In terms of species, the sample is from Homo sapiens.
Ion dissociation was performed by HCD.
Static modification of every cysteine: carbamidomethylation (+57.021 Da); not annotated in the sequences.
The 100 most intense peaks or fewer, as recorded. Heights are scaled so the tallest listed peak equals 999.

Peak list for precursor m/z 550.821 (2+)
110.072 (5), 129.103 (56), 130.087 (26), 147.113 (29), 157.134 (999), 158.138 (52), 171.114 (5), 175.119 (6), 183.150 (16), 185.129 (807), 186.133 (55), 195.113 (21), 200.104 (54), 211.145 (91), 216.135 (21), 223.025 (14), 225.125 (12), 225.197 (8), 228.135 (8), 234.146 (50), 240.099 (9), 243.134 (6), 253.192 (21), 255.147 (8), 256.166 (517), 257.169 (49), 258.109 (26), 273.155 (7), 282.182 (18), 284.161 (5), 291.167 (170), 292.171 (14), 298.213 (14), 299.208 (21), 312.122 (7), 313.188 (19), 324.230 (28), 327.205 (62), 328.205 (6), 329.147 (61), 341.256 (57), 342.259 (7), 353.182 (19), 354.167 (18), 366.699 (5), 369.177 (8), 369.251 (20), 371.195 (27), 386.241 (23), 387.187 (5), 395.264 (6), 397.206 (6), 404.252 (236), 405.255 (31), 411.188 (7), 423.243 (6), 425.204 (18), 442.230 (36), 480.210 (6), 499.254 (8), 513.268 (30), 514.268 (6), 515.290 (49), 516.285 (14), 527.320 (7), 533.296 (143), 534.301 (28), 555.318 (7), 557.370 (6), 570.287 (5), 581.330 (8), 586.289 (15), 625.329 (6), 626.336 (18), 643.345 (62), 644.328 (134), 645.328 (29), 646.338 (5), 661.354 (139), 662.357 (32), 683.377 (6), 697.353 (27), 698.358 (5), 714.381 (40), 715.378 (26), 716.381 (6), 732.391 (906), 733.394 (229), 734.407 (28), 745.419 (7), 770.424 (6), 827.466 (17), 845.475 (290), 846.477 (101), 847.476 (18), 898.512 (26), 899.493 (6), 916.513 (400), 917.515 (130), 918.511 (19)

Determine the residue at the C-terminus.
Lysine (K)

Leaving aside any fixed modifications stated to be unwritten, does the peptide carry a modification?
No, there is none to report.

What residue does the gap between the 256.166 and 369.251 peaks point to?
The observed gap, 113.085, agrees with the residue mass of leucine or isoleucine (L/I), 113.084.

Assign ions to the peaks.
y1-H2O = 129.103, y1-NH3 = 130.087, y1 = 147.113, a2 = 157.134, a2 iso1 = 158.138, internal LG = 171.114, b2 = 185.129, b2 iso1 = 186.133, internal AQ = 200.104, y2-H2O = 216.135, internal EL-H2O = 225.125, y2 = 234.146, internal QE-H2O = 240.099, internal EL = 243.134, b3 = 256.166, b3 iso1 = 257.169, internal QE = 258.109, y3-H2O = 273.155, y3 = 291.167, y3 iso1 = 292.171, internal LAI = 298.213, internal IAQ = 313.188, internal AQE = 329.147, a4 = 341.256, a4 iso1 = 342.259, internal QEL-H2O = 353.182, y7++ = 366.699, b4 = 369.251, internal QEL = 371.195, y4-H2O = 386.241, internal ELGS = 387.187, y4 = 404.252, y4 iso1 = 405.255, y8++ = 423.243, internal IAQE = 442.230, y5-H2O = 515.290, y5 = 533.296, y5 iso1 = 534.301, y6-H2O = 643.345, y6-NH3 = 644.328, y6-NH3 iso1 = 645.328, y6 = 661.354, y6 iso1 = 662.357, y7-H2O = 714.381, y7 = 732.391, y7 iso1 = 733.394, y8-H2O = 827.466, y8 = 845.475, y8 iso1 = 846.477, y8 iso2 = 847.476, y9-NH3 = 899.493, y9 = 916.513, y9 iso1 = 917.515, y9 iso2 = 918.511

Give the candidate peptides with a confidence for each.
ALAIAQELGSK, near certain

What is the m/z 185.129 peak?
m/z 185.129 is due to b2, that is, the first 2 residues (AL), charge 1+.

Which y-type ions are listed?
y1, y2, y3, y4, y5, y6, y7, y8 and y9.

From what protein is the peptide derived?
RuvB-like 1 (RUVBL1, Q9Y265), residues 80 to 90.

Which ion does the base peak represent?
m/z 157.134 represents a2, namely the first 2 residues (AL), charge 1+, minus CO.